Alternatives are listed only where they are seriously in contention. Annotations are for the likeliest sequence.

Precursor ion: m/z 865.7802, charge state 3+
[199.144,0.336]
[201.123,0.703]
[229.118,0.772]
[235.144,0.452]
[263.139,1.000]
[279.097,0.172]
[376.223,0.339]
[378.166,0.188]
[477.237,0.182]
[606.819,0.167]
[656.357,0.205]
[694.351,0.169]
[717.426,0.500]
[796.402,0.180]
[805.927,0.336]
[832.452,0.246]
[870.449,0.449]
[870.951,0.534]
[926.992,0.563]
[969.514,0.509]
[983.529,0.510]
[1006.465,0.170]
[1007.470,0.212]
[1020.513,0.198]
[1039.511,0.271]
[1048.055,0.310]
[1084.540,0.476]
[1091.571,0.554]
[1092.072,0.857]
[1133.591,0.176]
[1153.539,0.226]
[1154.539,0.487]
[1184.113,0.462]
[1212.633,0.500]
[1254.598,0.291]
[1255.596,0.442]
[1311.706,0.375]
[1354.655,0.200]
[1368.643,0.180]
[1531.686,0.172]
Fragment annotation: y7 717.43; y8 832.45; y9 969.51; y10 1084.54; y11 1212.63; y11++ 606.82; y12 1311.71; y12++ 656.36; y15++ 805.93; y16++ 870.45; y17++ 926.99; y18++ 983.53; y19++ 1048.06; y20++ 1091.57; y22++ 1184.11; b2 229.12; a2 201.12; internal-VV 199.14; y16++ isotope 870.95; y20++ isotope 1092.07
Shortlist: {"VEGQSELIEAEVVKDHDSLTGLAR": "99%"}
Calculated monoisotopic mass: 2594.3188 Da
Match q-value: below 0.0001
Residues whose order the peaks leave open: V1-E2, G3-Q4, A10-V12, S18-R24

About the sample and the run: Protease used: trypsin. Mass spectrometer used: Q Exactive.